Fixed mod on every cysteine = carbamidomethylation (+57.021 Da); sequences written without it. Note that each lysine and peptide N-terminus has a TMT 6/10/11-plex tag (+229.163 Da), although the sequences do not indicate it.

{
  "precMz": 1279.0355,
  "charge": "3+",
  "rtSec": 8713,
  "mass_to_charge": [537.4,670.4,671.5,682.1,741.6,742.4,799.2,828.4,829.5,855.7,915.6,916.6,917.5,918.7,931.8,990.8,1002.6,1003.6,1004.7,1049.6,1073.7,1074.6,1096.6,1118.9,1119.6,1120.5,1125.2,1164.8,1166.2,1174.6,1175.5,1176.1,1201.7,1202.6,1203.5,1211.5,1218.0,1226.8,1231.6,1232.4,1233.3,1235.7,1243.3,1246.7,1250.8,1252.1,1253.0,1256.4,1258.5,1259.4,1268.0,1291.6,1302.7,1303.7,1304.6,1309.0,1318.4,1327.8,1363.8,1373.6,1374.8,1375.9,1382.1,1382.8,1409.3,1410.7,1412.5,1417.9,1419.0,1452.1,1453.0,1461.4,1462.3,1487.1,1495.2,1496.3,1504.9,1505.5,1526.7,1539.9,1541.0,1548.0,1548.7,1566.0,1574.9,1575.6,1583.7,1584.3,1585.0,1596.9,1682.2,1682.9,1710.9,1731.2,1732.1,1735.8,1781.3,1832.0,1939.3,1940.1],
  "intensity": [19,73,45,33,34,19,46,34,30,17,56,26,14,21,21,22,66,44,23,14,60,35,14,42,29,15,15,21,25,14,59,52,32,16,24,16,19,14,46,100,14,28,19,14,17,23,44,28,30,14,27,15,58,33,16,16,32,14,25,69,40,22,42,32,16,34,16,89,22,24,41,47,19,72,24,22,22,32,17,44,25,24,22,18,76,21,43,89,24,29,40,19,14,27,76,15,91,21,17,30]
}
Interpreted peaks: 537.4: b3, 670.4: y6, 682.1: b12^2, 741.6: y7, 799.2: b14^2, 828.4: y8, 855.7: b15^2, 915.6: y9, 916.6: y9 isotope, 1002.6: y10, 1003.6: y10 isotope, 1049.6: b8, 1073.7: y11, 1074.6: y11 isotope, 1118.9: b20^2, 1166.2: b21-18^2, 1175.5: b21^2, 1201.7: y12, 1202.6: y12 isotope, 1231.6: b22^2, 1291.6: b11, 1302.7: y13, 1303.7: y13 isotope, 1309.0: b24-18^2, 1373.6: y14, 1374.8: y14 isotope, 1382.1: b25^2, 1452.1: b27-18^2, 1487.1: y15, 1548.0: b29^2, 1583.7: b30^2, 1596.9: b14, 1710.9: y17-17, 1731.2: b33^2
Ranked matches:
* HAVPTNSLAGNAYALTSPLQLLATQASSSAPVVVTR - secure, 99%
Modified residues: only the fixed ones
Chemical formula: C166[13C]4H281N46[15N]O53
Error: +0.1 ppm
Protein match: Forkhead box protein K1 (FOXK1, P85037)
Residues: 628-663
Species: Homo sapiens
Residues whose order the peaks leave open: H1-V3, P4-L8, A9-N11, Y13-A14, T16-Q20, P31-V33, V34-R36

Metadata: This one is from Homo sapiens. The digestion used trypsin. These are CID spectra acquired on Orbitrap Fusion Lumos. Expect fragment mass errors of up to 0.5 m/z.